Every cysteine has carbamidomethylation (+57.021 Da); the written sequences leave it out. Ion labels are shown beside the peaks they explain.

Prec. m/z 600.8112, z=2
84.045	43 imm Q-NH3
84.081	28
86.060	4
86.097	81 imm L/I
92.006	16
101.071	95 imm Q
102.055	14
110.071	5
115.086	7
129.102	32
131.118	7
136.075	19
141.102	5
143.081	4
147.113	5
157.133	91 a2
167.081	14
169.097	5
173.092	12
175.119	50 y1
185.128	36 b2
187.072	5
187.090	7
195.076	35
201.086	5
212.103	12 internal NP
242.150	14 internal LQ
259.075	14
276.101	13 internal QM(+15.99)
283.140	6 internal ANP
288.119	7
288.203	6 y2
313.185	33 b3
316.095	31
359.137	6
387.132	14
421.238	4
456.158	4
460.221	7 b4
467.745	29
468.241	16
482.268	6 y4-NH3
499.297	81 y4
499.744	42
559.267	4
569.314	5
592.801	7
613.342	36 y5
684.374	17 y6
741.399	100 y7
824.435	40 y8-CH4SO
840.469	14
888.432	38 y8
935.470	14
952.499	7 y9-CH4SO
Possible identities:
1. ALQM(+15.99)GANPNIR | 0.99
Calculated monoisotopic mass: 1199.6081 Da; Intensity explained: 65%; Backbone bonds with an ion: 8 of 10; Precursor neutral mass: 1199.608 Da; Residues the ladder does not order: A1-L2, P8-N9

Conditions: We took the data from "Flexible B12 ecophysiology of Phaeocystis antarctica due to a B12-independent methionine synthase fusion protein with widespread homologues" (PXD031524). The sample under study is from Phaeocystis antarctica. For digestion, trypsin was used. Source instrument: Q Exactive.